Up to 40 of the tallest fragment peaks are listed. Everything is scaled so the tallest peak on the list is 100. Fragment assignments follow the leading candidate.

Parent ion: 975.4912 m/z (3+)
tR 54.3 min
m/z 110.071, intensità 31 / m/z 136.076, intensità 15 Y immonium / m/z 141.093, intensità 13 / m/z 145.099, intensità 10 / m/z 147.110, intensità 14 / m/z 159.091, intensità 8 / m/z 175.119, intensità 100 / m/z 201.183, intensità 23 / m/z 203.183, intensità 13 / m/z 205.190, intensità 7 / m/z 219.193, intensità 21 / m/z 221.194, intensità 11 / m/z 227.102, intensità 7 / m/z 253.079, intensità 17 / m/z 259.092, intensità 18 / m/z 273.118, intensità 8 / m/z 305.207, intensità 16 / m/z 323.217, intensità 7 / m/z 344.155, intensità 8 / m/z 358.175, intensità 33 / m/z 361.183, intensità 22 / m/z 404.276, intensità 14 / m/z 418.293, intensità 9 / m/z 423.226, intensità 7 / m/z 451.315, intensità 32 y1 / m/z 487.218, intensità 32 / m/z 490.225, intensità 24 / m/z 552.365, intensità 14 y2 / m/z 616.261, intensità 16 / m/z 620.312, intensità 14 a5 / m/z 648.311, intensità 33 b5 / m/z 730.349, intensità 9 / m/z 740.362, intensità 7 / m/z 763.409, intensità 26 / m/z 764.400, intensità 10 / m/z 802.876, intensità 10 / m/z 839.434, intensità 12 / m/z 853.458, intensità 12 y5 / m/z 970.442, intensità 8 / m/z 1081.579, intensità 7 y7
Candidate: RDNYVPEVSALEEDIIEVDADTK[iTRAQ8plex]
Probability: 0.60
Other candidates: none close

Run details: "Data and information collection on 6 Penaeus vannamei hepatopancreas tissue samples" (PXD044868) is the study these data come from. The sample is from Penaeus vannamei. Sample conditions: material: hepatopancreas; treatment: white spot syndrome virus infection; time: 12 h post infection. The peptides result from digestion with trypsin. Instrument used: Q Exactive HF.